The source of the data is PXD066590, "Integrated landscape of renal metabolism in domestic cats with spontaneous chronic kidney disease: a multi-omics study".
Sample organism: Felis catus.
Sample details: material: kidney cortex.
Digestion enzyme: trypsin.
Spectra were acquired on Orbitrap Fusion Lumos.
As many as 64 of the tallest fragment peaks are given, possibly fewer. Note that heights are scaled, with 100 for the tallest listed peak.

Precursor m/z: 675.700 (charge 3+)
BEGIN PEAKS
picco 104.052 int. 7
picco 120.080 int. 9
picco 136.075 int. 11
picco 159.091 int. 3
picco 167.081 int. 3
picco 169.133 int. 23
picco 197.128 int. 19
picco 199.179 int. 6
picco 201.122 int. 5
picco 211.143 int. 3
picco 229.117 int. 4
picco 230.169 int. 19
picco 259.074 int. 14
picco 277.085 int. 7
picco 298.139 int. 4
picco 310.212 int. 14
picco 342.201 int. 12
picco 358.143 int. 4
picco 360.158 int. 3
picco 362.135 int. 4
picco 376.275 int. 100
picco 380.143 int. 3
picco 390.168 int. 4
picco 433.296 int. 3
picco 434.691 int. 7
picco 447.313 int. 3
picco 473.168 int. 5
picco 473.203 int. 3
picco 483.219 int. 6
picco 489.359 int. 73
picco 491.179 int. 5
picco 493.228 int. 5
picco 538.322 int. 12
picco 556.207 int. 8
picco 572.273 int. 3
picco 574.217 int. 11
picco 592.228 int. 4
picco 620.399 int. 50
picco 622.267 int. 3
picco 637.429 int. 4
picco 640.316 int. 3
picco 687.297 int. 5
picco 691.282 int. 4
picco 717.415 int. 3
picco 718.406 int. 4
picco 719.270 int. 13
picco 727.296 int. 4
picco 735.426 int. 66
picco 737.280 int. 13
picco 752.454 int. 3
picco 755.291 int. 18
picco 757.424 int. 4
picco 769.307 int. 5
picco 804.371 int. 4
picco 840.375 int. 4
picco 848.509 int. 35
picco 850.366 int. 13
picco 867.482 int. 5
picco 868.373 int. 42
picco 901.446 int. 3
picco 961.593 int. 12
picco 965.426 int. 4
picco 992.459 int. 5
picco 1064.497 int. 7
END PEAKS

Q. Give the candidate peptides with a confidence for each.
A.
* EM[Oxidation]VDTYLPVILDMIK[TMT6plex] (99%)

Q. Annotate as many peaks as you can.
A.
376.275 → y1 +K[TMT6plex]
489.359 → y2 +I
620.399 → y3 +M
735.426 → y4 +D
848.509 → y5 +L
961.593 → y6 +I
277.085 → b2 +EM[Oxidation]
491.179 → b4 +VD
592.228 → b5 +T
755.291 → b6 +Y
868.373 → b7 +L
965.426 → b8 +P
1064.497 → b9 +V
717.415 → y4-H2O
718.406 → y4-NH3
259.074 → b2-H2O
358.143 → b3-H2O
473.168 → b4-H2O
574.217 → b5-H2O
737.280 → b6-H2O
804.371 → b7-CH4SO
850.366 → b7-H2O
727.296 → a6
840.375 → a7
169.133 → internal-PV-CO
197.128 → internal-PV
201.122 → internal-LD-CO
211.143 → internal-LP
229.117 → internal-LD
310.212 → internal-LPV
342.201 → internal-ILD
360.158 → internal-LDM
362.135 → internal-M[Oxidation]VD
380.143 → internal-DTY
493.228 → internal-DTYL
538.322 → internal-PVILD
104.052 → imm M
136.075 → imm Y
230.169 → cleaved tag

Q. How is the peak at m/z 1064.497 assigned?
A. You are looking at b9 at m/z 1064.497, which corresponds to the first 9 residues (EMVDTYLPV), charge 1+.

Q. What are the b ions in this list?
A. b2, b4, b5, b6, b7, b8 and b9.

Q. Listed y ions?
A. y1, y2, y3, y4, y5 and y6.